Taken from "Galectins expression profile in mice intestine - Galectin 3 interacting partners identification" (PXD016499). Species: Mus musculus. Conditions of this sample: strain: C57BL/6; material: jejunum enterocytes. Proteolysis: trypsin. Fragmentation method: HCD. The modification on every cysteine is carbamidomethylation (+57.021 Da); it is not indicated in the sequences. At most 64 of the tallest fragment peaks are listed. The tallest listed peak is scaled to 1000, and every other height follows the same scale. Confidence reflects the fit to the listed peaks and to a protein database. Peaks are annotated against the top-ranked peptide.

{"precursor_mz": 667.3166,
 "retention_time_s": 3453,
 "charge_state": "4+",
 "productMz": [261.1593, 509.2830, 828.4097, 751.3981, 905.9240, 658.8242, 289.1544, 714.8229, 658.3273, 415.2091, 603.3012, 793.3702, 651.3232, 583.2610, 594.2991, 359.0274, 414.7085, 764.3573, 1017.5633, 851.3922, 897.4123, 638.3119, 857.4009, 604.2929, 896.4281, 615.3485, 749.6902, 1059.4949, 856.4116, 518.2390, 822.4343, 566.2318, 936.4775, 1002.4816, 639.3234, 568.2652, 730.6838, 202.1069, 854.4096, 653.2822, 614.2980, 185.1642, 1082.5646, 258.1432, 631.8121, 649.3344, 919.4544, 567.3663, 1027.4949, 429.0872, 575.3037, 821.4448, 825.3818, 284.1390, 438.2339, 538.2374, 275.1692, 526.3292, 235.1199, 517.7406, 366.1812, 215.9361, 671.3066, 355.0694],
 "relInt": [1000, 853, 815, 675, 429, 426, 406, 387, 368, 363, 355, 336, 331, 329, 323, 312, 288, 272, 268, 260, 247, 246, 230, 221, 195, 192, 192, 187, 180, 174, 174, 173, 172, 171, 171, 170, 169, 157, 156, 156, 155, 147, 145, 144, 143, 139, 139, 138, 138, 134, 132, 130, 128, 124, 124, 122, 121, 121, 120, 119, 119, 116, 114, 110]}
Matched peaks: 594.2991: y5 | 366.1812: y6 2+ | 828.4097: y7 | 414.7085: y7 2+ | 714.8229: y12 2+ | 764.3573: y13 2+ | 857.4009: y14 2+ | 905.9240: y15 2+ | 730.6838: y19 3+ | 749.6902: y20 3+ | 793.3702: y21 3+ | 289.1544: b2 | 856.4116: b8 | 851.3922: b15 2+ | 897.4123: y15-NH3 2+ | 653.2822: b6-H2O | 261.1593: a2
Putative IDs:
- [Delta:H(2)C(2)]-VYMGHGGKPWVSDFNHPHYQAGR	0.50
Neutral mass: 2665.237 Da